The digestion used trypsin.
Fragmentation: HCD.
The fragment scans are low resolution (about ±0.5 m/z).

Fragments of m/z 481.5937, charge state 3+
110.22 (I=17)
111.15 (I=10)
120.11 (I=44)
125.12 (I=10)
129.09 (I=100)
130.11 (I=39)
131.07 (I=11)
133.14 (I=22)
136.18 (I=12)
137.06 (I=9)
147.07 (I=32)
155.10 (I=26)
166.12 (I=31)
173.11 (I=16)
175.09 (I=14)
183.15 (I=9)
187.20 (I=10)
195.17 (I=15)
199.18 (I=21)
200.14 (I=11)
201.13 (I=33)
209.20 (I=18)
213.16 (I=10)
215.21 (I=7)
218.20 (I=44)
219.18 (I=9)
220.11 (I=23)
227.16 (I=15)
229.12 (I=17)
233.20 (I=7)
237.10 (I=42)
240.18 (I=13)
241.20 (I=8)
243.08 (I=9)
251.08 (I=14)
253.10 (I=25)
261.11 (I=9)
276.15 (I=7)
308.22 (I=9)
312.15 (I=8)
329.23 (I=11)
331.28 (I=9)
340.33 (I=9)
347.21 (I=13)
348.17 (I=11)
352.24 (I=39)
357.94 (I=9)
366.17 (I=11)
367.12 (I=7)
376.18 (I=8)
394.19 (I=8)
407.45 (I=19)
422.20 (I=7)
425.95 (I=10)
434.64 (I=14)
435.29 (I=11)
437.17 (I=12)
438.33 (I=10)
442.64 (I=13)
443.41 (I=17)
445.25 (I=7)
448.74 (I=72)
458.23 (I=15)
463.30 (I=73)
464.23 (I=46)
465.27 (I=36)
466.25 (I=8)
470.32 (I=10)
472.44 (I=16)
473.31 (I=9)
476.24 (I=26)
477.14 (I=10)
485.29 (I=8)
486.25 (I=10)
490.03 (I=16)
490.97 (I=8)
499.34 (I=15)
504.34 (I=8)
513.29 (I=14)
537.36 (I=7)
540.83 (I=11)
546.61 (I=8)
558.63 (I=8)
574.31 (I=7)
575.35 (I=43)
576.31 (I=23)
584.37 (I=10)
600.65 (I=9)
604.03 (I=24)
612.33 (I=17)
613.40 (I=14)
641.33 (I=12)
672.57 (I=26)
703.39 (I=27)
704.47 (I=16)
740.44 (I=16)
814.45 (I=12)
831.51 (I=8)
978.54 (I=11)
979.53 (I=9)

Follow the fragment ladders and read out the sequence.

The precursor sits at m/z 481.5937 with charge 3+, so the neutral mass is 1441.759 Da.

y ladder as read from the C-terminus, with water plus a proton (19.018) as the base:
y1 147.07: +128.05 = K/Q
y2 218.20: +71.13 = A
y3 347.21: +129.01 = E
y4 476.24: +129.03 = E
y5 575.35: +99.11 = V
y6 703.39: +128.04 = K/Q
y7 831.51: +128.12 = K/Q
y8 978.54: +147.03 = F
How far from the last y ion to MH+? 464.23 = an open gap

b ions in order from the N-terminus, measured from a proton (1.007):
b2 237.10: +236.09 = a gap (could be H + V, in either order)
b 612.33: +375.23 = an open gap
b 740.44: +128.11 = K/Q

The complement of y 978.54 lies 228.13 from b 237.10: a gap (could be D + L/I, or E + V, or M + P, or N + N, in either order)

Reading, N- to C-terminus: [236.09 Da][228.13 Da]F(K/Q)(K/Q)VEEA(K/Q) (unresolved stretches are given as masses).

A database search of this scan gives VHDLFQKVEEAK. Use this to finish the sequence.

236.09 Da is VH, whose residues add up to 236.127.
228.13 Da is DL, whose residues add up to 228.111.
Its calculated mass is 1441.757 Da, and the precursor gives 1441.759.

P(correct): 99%
Fragment matches:
ion	m/z
imm F	120.11
y1-H2O	129.09
y1	147.07
y2-NH3	201.13
y2	218.20
b4++	233.20
b2	237.10
y3-H2O	329.23
y3	347.21
y6++ or b3	352.24
y11+++	448.74
y4-H2O	458.23
y4	476.24
y4 isotope	477.14
y8++	490.03
y9-H2O++	537.36
y9++	546.61
y5	575.35
a5	584.37
y10++	604.03
b5	612.33
y11++	672.57
y6	703.39
y6 isotope	704.47
b6	740.44
y7	831.51
y8	978.54
y8 isotope	979.53